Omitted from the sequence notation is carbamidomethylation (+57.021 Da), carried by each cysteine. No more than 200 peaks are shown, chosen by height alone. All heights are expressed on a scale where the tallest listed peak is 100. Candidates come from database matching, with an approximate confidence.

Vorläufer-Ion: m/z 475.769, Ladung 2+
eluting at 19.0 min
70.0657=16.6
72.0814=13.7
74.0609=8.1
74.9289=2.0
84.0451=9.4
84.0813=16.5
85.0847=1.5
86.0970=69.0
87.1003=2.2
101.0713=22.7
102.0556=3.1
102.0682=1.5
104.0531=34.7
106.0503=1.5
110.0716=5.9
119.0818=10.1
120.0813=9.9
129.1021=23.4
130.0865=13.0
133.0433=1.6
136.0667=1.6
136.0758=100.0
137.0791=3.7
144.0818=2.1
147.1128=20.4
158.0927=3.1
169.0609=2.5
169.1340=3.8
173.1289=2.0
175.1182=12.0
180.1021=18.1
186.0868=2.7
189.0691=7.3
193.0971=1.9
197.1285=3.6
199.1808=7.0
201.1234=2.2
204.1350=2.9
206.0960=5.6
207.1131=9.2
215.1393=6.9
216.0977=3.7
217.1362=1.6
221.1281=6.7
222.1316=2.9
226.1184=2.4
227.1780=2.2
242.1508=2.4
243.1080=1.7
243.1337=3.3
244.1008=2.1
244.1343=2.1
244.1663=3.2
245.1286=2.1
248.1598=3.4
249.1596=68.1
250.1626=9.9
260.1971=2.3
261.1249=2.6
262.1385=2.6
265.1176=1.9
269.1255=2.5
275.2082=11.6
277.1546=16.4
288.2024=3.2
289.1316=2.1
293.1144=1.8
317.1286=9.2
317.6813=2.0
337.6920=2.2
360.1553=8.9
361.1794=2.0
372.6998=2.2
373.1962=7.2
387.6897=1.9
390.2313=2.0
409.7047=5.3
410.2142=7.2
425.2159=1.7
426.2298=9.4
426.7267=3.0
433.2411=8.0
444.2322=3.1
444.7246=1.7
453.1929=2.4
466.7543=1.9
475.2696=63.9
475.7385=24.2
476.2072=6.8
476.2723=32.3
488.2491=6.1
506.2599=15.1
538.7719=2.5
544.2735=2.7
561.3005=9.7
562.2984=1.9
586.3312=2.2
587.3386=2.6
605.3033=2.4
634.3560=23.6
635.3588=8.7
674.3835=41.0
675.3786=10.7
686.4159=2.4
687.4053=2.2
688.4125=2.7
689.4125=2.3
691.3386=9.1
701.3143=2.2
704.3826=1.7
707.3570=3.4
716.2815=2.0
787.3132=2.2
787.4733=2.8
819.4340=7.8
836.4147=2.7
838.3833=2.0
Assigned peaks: {"136.0758": "Imm-Y", "86.0970": "Imm-L/I", "249.1596": "a2", "674.3835": "y6", "129.1021": "y1-H2O", "101.0713": "Imm-Q", "147.1128": "y1", "84.0813": "Imm-K-NH3", "277.1546": "b2", "130.0865": "y1-NH3", "250.1626": "a2 isotope", "561.3005": "y5", "84.0451": "Imm-Q-NH3", "74.0609": "Imm-T", "433.2411": "y4", "137.0791": "Imm-Y isotope", "248.1598": "y2", "158.0927": "NA-CO internal", "787.4733": "y7", "186.0868": "NA internal", "544.2735": "y5-NH3", "242.1508": "IQ internal", "87.1003": "Imm-L/I isotope", "337.6920": "y6++", "562.2984": "y5 isotope", "243.1080": "QN internal", "85.0847": "Imm-K-NH3 isotope"}
Putative peptide: YIIQNATK
Certainty: near certain
Mods: none
Intensity explained: 45%
Bond coverage: 6 of 7
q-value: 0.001
Organism: Psylliodes chrysocephalus
Measured neutral mass: 949.523 Da
Order not fixed by the main ion series: N5-A6

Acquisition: The biological source of the sample is Psylliodes chrysocephalus. Sample conditions: material: whole body, adult females (pool of 4). Proteins were cut into peptides with trypsin. Instrument: Q Exactive; fragmentation: HCD.